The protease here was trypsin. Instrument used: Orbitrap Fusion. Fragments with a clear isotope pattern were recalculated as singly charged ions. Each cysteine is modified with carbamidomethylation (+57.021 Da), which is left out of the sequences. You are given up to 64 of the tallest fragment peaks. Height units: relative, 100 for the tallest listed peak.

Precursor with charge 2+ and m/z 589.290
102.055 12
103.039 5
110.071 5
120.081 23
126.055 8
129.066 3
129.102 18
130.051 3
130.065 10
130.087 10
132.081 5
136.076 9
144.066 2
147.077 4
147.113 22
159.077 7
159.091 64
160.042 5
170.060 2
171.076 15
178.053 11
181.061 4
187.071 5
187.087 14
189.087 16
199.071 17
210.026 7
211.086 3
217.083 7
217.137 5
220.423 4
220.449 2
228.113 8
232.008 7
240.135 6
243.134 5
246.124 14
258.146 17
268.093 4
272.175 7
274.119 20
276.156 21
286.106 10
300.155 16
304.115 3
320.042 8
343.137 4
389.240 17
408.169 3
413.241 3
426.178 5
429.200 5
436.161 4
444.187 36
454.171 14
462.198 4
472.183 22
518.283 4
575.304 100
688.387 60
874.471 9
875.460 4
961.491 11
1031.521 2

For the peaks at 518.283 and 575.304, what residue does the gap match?
Peak-to-peak difference 57.021; matches glycine (G), residue mass 57.021.

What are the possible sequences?
ESSWIGEIEK (secure)

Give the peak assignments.
102.055: a1 | 129.102: y1-H2O | 130.087: y1-NH3 | 147.113: y1 | 159.077: internal-GE-CO | 159.091: imm(W) | 187.071: internal-GE | 189.087: a2 | 199.071: b2-H2O | 217.083: b2 | 243.134: internal-EI | 246.124: internal-SW-CO | 258.146: y2-H2O | 274.119: internal-SW | 276.156: y2 | 286.106: b3-H2O | 300.155: internal-IGE | 304.115: b3 | 389.240: y3 | 413.241: internal-IGEI | 429.200: internal-GEIE | 472.183: b4-H2O | 518.283: y4 | 575.304: y5 | 688.387: y6 | 874.471: y7 | 961.491: y8